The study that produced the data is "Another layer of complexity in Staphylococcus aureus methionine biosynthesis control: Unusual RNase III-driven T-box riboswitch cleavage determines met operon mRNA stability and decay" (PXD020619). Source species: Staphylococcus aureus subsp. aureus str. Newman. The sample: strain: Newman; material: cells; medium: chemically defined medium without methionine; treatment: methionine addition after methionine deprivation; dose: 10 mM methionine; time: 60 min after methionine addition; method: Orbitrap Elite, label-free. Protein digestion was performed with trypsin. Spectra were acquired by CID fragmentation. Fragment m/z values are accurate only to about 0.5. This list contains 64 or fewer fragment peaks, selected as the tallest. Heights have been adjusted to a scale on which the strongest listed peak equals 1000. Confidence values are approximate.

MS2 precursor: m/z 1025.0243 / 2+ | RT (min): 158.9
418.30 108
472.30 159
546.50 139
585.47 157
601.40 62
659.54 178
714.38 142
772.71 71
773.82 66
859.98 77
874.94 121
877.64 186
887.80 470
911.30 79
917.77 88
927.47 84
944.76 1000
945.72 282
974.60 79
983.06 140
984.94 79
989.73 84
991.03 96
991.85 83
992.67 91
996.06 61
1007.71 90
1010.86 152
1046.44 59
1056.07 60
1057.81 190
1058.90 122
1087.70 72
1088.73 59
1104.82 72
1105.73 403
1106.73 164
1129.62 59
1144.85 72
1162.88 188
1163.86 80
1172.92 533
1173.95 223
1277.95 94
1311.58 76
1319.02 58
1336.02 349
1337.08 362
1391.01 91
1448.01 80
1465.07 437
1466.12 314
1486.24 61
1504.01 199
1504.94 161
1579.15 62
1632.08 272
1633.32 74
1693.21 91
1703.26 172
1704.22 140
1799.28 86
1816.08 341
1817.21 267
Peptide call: DLQDIEYDLGDLLQAISK
Estimated confidence: 0.99
Mods: none
Elemental formula: C90H145N21O33
Theoretical neutral mass: 2048.0314 Da
Explained intensity: 82%
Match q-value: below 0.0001
Neutral mass: 2048.034 Da
Order taken from the database: D1-L2, S17-K18
Peaks accounted for: 418.30 is y4+, 472.30 is b4+, 546.50 is y5+, 585.47 is b5+, 659.54 is y6+, 714.38 is b6+, 772.71 is y7+, 877.64 is b7+, 887.80 is y8+, 911.30 is y16++, 944.76 is y9+, 945.72 is y9+ isotope, 974.60 is b8-H2O+, 992.67 is b8+, 1057.81 is y10+, 1058.90 is y10+ isotope, 1087.70 is b9-H2O+, 1105.73 is b9+, 1106.73 is b9+ isotope, 1144.85 is b10-H2O+, 1162.88 is b10+, 1163.86 is b10+ isotope, 1172.92 is y11+, 1173.95 is y11+ isotope, 1277.95 is b11+, 1319.02 is y12-NH3+, 1336.02 is y12+, 1337.08 is y12+ isotope, 1391.01 is b12+, 1448.01 is y13-NH3+, 1465.07 is y13+, 1466.12 is y13+ isotope, 1504.01 is b13+, 1504.94 is b13+ isotope, 1632.08 is b14+, 1693.21 is y15+, 1703.26 is b15+, 1704.22 is b15+ isotope, 1816.08 is b16+, 1817.21 is b16+ isotope